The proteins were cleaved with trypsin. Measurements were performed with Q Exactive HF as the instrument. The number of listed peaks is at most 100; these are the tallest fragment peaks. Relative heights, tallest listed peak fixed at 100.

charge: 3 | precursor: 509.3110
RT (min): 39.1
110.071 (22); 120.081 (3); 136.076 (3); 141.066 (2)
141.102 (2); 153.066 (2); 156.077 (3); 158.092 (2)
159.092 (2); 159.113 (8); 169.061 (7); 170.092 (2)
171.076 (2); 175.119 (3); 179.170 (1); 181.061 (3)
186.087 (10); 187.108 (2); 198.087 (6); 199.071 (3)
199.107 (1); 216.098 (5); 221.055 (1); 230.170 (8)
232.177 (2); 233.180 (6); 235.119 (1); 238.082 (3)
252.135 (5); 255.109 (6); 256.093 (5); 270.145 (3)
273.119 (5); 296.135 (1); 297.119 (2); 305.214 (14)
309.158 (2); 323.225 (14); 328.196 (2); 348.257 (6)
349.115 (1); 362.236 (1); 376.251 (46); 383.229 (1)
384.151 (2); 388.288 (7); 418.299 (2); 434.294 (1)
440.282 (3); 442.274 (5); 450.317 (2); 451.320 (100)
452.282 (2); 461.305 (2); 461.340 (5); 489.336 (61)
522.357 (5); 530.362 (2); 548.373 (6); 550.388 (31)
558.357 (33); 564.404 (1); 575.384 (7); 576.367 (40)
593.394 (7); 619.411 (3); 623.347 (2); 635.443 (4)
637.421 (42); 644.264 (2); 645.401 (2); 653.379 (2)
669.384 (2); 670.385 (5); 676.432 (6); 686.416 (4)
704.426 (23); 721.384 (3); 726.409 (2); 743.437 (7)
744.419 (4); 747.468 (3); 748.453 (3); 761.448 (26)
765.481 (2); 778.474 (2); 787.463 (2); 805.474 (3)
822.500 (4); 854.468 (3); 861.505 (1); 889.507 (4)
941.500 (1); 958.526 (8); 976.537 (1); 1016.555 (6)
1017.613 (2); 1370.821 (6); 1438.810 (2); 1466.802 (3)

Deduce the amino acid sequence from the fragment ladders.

Taking the precursor at m/z 509.3110 with its charge of 3+, we get a neutral mass of 1524.911 Da.

y ladder from the C-terminus, baseline water + proton = 19.018:
y1 451.320: +432.302 = K(+304.21)
y2 550.388: +99.068 = V
y3 637.421: +87.033 = S
y4 765.481: +128.060 = Q
y5 822.500: +57.019 = G
Gap between the last y ion and the whole peptide (MH+): 703.42 = a gap that this step does not resolve

b ladder from the N-terminus, baseline proton = 1.007:
b1 376.251: +375.244 = A with the terminal +304.21
b2 489.336: +113.085 = L/I
b3 576.367: +87.031 = S
b4 704.426: +128.059 = Q
b5 761.448: +57.022 = G
b6 889.507: +128.059 = Q
b7 976.537: +87.030 = S
Remaining mass between the last b ion and MH+ - H2O: 531.37 = perhaps K(+304.21) + V (order unknown)

The match is the peptide (+304.21)-ALSQGQSVK(+304.21). Its calculated mass is 1524.912 Da. The ladders do not distinguish L from I.

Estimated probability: 99%
Fragment ions: internal QG-CO = 158.092, internal SV-CO = 159.113, internal QG = 186.087, internal SV = 187.108, internal SQ-H2O = 198.087, internal SQ = 216.098, internal SQG-H2O = 255.109, internal SQG = 273.119, whole tag = 305.214, a1 = 348.257, b1 = 376.251, y1-NH3 = 434.294, y1 = 451.320, a2 = 461.340, b2 = 489.336, a3 = 548.373, y2 = 550.388, b3-H2O = 558.357, b3 = 576.367, y3-H2O = 619.411, y3 = 637.421, a4 = 676.432, b4-H2O = 686.416, b4 = 704.426, b5-H2O = 743.437, b5-NH3 = 744.419, y4-H2O = 747.468, y4-NH3 = 748.453, b5 = 761.448, y4 = 765.481, y5-NH3 = 805.474, y5 = 822.500, b6 = 889.507, b7-H2O = 958.526, b7 = 976.537